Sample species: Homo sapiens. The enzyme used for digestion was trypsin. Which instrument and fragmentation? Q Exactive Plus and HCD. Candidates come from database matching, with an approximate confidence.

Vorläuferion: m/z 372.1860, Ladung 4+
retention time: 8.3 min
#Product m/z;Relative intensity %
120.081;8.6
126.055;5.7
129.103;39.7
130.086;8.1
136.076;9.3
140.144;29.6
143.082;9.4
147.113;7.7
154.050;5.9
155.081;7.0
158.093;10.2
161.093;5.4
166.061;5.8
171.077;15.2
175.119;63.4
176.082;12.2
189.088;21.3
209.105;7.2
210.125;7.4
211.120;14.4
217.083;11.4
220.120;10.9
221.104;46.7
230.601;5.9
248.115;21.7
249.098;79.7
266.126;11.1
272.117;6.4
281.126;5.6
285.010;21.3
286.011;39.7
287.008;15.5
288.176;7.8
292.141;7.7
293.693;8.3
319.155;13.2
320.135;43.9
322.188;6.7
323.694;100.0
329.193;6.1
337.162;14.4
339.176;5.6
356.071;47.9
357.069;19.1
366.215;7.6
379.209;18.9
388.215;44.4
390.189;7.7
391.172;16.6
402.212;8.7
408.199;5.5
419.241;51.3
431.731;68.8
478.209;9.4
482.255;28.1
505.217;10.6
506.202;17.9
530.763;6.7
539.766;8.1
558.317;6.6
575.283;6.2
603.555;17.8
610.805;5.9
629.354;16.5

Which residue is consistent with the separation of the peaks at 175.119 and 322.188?
Subtraction gives 147.069, which matches the residue mass of phenylalanine (F) (147.068).

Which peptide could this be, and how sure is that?
QHAADTSEARPFR 99%

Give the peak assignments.
- y5²⁺, 323.694
- b2-NH3, 249.098
- y7²⁺, 431.731
- y1, 175.119
- y3, 419.241
- y6²⁺, 388.215
- b3-NH3, 320.135
- y8²⁺, 482.255
- b2-H2O, 248.115
- int TS, 189.088
- y6-H2O²⁺, 379.209
- b5-NH3, 506.202
- b4-NH3, 391.172
- y5-NH3, 629.354
- int TS-H2O, 171.077
- b3, 337.162
- b3-H2O, 319.155
- int DT, 217.083
- b2, 266.126
- b5-H2O, 505.217
- y1-NH3, 158.093
- int AA, 143.082
- y3-NH3, 402.212
- Imm-F, 120.081
- y9²⁺, 539.766
- y4²⁺, 288.176
- b4-H2O, 390.189
- y3²⁺, 210.125
- int HA, 209.105
- y9-H2O²⁺, 530.763
- y2, 322.188
- y4-NH3, 558.317
- y10²⁺, 575.283
- y11²⁺, 610.805
- b4, 408.199
- int TS-CO, 161.093

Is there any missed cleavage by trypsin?
The peptide contains none.

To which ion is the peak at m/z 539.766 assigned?
The peak at m/z 539.766 comes from y9²⁺, that is, the last 9 residues (DTSEARPFR), charge 2+.

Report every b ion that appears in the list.
b2, b3 and b4.

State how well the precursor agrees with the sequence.
The calculated m/z equals 372.1853; accordingly, the error equals +1.9 ppm.